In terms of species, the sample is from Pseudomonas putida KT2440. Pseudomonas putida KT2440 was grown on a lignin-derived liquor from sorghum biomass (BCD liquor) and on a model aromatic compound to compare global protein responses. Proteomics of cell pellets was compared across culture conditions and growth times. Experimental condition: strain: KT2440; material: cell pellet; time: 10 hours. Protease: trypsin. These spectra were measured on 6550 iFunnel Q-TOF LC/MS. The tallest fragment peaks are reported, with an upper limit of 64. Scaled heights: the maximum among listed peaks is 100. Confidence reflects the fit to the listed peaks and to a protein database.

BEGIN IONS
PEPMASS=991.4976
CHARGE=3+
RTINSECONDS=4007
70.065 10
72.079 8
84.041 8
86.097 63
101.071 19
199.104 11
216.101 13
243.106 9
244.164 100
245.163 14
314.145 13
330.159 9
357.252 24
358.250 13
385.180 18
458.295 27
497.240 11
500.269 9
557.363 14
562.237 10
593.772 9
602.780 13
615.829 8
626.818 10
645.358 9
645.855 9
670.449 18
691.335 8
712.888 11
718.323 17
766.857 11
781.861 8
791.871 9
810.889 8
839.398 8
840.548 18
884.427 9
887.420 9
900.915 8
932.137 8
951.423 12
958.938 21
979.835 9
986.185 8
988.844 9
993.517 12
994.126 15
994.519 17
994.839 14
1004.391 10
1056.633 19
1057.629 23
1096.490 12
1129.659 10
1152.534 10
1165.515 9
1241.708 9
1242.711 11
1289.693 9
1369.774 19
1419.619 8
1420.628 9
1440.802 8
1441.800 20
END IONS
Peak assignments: [(244.164, "y2"), (86.097, "Imm-L/I"), (458.295, "y4"), (357.252, "y3"), (1057.629, "y10 M+1"), (1056.633, "y10"), (101.071, "Imm-Q"), (1369.774, "y13"), (385.180, "internal AQNA"), (670.449, "y6"), (840.548, "y8"), (718.323, "b7"), (557.363, "y5"), (314.145, "internal AQN"), (1242.711, "y12 M+1"), (562.237, "b5"), (70.065, "Imm-P"), (1241.708, "y12"), (1420.628, "b14 M+1"), (1419.619, "b14"), (72.079, "Imm-V"), (1440.802, "y14")]
Likeliest peptide: FMGPEGVGNDSISQIAQNASEGLLVTLPK [0.90]
Chemical formula: C129H210N34O44S; Theoretical neutral mass: 2971.4961 Da; Mass error: -8.4 ppm; Explained intensity: 51%; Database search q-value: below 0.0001; From protein: Branched-chain amino acids ABC transporter-periplasmic leucine binding subunit (livK, Q88NR4); Position in protein: 245-273; Precursor neutral mass: 2971.471 Da; Residues whose order the peaks leave open: F1-E5, G6-V7, G8-Q14, N18-A19, S20-E21, G22-L23, P28-K29